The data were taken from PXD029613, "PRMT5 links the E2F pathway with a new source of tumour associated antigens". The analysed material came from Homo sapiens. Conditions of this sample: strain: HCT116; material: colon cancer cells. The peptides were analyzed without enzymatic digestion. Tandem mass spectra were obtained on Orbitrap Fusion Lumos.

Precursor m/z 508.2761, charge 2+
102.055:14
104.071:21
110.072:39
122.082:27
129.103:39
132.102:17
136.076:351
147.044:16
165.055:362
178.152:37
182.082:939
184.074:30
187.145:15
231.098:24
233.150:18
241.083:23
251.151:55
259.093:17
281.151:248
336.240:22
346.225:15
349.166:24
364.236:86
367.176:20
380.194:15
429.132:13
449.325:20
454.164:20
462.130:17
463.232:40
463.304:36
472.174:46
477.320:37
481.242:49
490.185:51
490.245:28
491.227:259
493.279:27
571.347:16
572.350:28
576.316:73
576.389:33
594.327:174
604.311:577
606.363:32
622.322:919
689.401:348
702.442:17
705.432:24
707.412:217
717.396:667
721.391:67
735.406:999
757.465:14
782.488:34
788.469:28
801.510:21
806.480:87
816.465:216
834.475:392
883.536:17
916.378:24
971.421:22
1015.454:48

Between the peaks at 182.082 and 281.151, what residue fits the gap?
The gap is 99.069, which matches valine (V), residue mass 99.068.

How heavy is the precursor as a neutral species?
Evaluating 2 × (m/z − 1.00728) gives 1014.538 Da.

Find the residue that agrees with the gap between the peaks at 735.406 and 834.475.
The distance between the peaks is 99.069, which fits the residue mass of valine (V), 99.068.

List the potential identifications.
{"EELHLIVY": "99%"}

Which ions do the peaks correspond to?
y1 182.082; y2 281.151; y6 757.465; b2 259.093; b5 622.322; b6 735.406; b7 834.475; b2-H2O 241.083; b4-H2O 491.227; b5-H2O 604.311; b6-H2O 717.396; b7-H2O 816.465; a1 102.055; a2 231.098; a5 594.327; a6 707.412; a7 806.480; LH internal 251.151; LHL internal 364.236; ELH internal 380.194; HLIV internal 463.304; LHLI internal 477.320; ELHL internal 493.279; immonium H 110.072; immonium Y 136.076

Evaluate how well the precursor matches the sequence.
Computed m/z 508.2766, giving -0.9 ppm error.

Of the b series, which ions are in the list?
b2, b5, b6 and b7.